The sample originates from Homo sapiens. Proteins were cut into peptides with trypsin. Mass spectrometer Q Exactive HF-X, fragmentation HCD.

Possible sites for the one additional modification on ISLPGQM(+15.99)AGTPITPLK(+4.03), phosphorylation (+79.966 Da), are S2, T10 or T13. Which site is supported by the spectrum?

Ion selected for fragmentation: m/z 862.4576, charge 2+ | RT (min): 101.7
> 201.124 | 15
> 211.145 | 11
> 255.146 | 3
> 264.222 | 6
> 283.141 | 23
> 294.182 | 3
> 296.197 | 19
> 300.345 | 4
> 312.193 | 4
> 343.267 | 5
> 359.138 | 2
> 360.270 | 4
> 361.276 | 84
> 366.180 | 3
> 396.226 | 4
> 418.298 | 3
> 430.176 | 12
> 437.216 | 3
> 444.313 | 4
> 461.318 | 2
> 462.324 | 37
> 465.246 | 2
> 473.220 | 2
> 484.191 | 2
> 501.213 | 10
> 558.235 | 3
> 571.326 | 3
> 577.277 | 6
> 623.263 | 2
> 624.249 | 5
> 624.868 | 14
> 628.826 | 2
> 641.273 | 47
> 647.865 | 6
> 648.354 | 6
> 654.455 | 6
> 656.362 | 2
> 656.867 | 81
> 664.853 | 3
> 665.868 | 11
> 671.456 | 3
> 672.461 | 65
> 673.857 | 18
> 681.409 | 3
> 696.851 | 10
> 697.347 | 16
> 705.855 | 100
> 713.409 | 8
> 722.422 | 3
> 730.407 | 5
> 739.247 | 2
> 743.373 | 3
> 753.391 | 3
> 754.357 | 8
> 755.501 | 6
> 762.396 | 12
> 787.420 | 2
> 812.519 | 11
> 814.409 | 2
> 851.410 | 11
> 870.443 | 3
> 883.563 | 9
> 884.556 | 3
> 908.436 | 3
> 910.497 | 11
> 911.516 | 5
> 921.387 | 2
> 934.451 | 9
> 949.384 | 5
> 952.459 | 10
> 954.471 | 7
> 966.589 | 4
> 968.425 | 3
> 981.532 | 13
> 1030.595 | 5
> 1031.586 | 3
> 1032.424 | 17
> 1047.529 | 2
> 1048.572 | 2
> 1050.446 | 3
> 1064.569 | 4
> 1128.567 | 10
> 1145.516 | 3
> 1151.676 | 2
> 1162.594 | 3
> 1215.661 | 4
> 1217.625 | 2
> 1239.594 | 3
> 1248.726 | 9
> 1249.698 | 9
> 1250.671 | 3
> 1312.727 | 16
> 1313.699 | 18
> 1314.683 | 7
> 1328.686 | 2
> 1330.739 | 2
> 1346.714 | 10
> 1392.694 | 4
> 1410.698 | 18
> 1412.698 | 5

Localized to T10: ISLPGQM(+15.99)AGT(+79.97)PITPLK(+4.03). Evidence: y4 at 462.324 and y6 at 672.461. Fits T10. Does not fit T13. Ion(s) b2 at 201.124, y13 2+ at 705.855 and y13 at 1410.698: match for T10, no match for S2.

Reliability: confident, 99%
Matched peaks: 201.124 -> b2; 211.145 -> internal-LP; 264.222 -> y2; 283.141 -> internal-PGQ; 294.182 -> internal-PIT-H2O; 296.197 -> b3-H2O; 312.193 -> internal-PIT; 343.267 -> y3-H2O; 361.276 -> y3; 396.226 -> internal-LPGQ; 430.176 -> internal-PGQM(+15.99); 444.313 -> y4-H2O; 462.324 -> y4; 501.213 -> internal-PGQM(+15.99)A; 558.235 -> internal-PGQM(+15.99)AG; 654.455 -> y6-H2O; 656.867 -> y13-H3PO4 2+; 672.461 -> y6; 673.857 -> y13-CH4SO 2+; 696.851 -> y13-H2O 2+; 697.347 -> y13-NH3 2+; 705.855 -> y13 2+; 713.409 -> y14-H3PO4 2+; 743.373 -> b7; 753.391 -> y14-H2O 2+; 755.501 -> y7-H3PO4; 762.396 -> y14 2+; 812.519 -> y8-H3PO4; 814.409 -> b8; 883.563 -> y9-H3PO4; 910.497 -> y8; 954.471 -> b10-H3PO4; 981.532 -> y9; 1030.595 -> y10-H3PO4; 1064.569 -> y10-CH4SO; 1128.567 -> y10; 1239.594 -> y11-NH3; 1312.727 -> y13-H3PO4; 1392.694 -> y13-H2O; 1410.698 -> y13